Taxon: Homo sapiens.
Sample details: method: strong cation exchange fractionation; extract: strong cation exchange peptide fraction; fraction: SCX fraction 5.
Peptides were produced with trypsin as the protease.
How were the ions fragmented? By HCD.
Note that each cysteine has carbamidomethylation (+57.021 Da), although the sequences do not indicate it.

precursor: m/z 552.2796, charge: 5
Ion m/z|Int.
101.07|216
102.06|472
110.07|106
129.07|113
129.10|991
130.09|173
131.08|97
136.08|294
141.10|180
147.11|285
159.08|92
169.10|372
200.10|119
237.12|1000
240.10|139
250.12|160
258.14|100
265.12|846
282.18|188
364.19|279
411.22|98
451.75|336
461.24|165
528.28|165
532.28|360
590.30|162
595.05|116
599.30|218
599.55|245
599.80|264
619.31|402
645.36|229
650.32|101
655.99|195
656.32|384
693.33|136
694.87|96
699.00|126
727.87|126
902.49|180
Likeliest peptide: TYVPALEQSADGHKETGAPSKEGKEK
How sure: highly likely
Other contenders: none in contention
Monoisotopic mass: 2756.3617 Da | Precursor mass error: -0.0 ppm | Bond coverage: 10 of 25 | From protein: RNA-binding protein 10 (RBM10, P98175) | Stretches of unproven order: T1-Y2, E7-S9, A10-D11, G12-H13, K14-A18, P19-E25
Fragment ions: a2 237.12, y1-H2O 129.10, b2 265.12, immonium E 102.06, internal PA 169.10, b5 532.28, y8++ 451.75, immonium Y 136.08, y1 147.11, b3 364.19, b6 645.36, immonium Q 101.07, internal PAL 282.18, internal PA-CO 141.10, y8 902.49, y1-NH3 130.09, b4 461.24, y15+++ 528.28, y17+++ 590.30, internal GA 129.07, immonium H 110.07, y2-H2O 258.14, internal PALE 411.22, internal SA-CO 131.08, y13++ 694.87, internal SA 159.08